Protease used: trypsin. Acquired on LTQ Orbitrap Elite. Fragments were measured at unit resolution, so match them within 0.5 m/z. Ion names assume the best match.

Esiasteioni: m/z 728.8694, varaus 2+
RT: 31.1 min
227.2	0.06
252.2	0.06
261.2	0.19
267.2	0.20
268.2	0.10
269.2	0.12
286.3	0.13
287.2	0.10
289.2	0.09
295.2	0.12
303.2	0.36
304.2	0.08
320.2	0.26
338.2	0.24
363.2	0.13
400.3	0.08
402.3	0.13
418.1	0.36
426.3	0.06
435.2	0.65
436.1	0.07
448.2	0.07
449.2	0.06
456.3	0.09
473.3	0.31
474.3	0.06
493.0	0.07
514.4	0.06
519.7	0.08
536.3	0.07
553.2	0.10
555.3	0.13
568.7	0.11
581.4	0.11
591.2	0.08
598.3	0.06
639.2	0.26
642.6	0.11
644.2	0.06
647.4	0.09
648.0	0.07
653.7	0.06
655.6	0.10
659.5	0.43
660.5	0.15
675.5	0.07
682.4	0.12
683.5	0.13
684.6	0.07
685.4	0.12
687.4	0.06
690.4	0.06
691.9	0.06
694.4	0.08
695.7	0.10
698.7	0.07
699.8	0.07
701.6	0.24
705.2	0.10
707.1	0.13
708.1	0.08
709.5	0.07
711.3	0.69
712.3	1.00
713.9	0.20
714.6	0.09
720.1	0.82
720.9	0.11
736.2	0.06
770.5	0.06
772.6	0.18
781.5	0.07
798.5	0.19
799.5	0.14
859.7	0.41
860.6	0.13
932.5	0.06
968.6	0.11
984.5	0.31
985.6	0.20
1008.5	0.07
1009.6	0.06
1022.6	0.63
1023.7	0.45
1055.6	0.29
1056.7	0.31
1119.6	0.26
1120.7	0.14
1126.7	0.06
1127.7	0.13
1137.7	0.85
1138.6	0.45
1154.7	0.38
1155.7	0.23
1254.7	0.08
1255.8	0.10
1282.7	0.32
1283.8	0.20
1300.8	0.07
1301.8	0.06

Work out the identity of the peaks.
303.2 is y2 +QR | 402.3 is y3 +V | 473.3 is y4 +A | 659.5 is y5 +W | 772.6 is y6 +L | 859.7 is y7 +S | 1022.6 is y8 +Y | 1137.7 is y9 +D | 647.4 is y10^2+ +R | 320.2 is b2 +YR | 435.2 is b3 +D | 598.3 is b4 +Y | 685.4 is b5 +S | 798.5 is b6 +L | 984.5 is b7 +W | 1055.6 is b8 +A | 1154.7 is b9 +V | 1282.7 is b10 +Q | 286.3 is y2-17 | 456.3 is y4-17 | 1119.6 is y9-18 | 581.4 is b4-17 | 781.5 is b6-17 | 770.5 is a6 | 1126.7 is a9 | 1254.7 is a10 | 720.1 is precursor-18^2+ | 436.1 is b3 isotope | 474.3 is y4 isotope | 660.5 is y5 isotope | 860.6 is y7 isotope | 985.6 is b7 isotope | 1023.7 is y8 isotope | 1138.6 is y9 isotope | 1155.7 is b9 isotope | 1283.8 is b10 isotope

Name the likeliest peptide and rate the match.
YRDYSLWAVQR (confidence 0.99)

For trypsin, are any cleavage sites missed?
The count is 1, after R2.